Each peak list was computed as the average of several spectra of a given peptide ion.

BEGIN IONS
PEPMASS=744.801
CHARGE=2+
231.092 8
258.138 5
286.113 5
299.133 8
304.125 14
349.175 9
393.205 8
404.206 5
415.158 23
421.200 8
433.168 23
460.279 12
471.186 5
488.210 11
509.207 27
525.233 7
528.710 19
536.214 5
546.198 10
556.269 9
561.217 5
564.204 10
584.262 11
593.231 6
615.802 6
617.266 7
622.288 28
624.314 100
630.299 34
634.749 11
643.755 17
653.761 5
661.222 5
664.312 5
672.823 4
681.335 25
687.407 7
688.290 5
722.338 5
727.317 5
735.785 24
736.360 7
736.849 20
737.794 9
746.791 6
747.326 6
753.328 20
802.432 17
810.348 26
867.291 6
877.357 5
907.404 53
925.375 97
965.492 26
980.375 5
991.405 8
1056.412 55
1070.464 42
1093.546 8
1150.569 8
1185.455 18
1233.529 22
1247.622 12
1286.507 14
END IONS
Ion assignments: y(3) 349.175, y(4) 509.207, y(5) 622.288, y(6) 753.328, y(7) 810.348, y(8) 925.375, y(9) 1056.412, y(9)++ 528.710, y(10) 1185.455, y(10)++ 593.231, y(11) 1286.507, y(11)++ 643.755, b(3) 304.125, b(4) 433.168, b(5) 564.204, b(8) 867.291, b(9) 980.375, y(11)-H2O++ 634.749, b(4)-H2O 415.158, b(5)-H2O 546.198, b(6)-H2O 661.222, a(5) 536.214, prec-H2O++ 735.785, int. TE 231.092
Leading candidate: AMTEMN[Deamidated]GMLC[Carbamidomethyl]SSR - high, 99%
Elemental formula: C56H97N17O22S4
Intensity explained: 46%
Bond coverage: 9 of 12
Order not fixed by the main ion series: A1-M2, S11-R13

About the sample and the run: This one is from Zea mays. Precursors were fragmented using CID.